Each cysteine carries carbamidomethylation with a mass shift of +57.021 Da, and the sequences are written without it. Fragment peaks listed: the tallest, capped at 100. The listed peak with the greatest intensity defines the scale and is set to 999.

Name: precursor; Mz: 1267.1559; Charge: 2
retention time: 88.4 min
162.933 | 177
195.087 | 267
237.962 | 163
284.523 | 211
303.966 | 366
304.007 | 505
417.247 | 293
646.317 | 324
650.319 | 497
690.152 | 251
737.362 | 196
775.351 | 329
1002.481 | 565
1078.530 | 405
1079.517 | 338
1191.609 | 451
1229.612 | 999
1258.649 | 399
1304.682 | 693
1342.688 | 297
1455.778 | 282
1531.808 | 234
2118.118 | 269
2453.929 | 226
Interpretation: GHLDNISNNLLIGAVNIENDGVNK (confidence 90%)
Modifications: none | Intensity explained: 71% | Neutral mass: 2532.297 Da | Order taken from the database: G1-H2, L3-I6, N8-L10, G13-V15, N16-I17, N19-D20, G21-K24
What each peak is: 195.09 -> b2; 417.25 -> y4; 646.32 -> y6; 650.32 -> b6; 737.36 -> b7; 775.35 -> y7; 1002.48 -> y9; 1078.53 -> b10; 1191.61 -> b11; 1229.61 -> y12; 1258.65 -> precursor-NH3(2+); 1304.68 -> b12; 1342.69 -> y13; 1455.78 -> y14; 1531.81 -> b15

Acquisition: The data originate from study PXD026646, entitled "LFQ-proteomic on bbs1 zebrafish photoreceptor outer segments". Sample source (organism): Danio rerio. Sample details: material: photoreceptor outer segments (retina); genotype: bbs1 knockout; time: adult, 5 months; extract: sucrose gradient enriched outer segments. Protease used: trypsin. Fragment spectra were generated by HCD and measured on Q Exactive HF.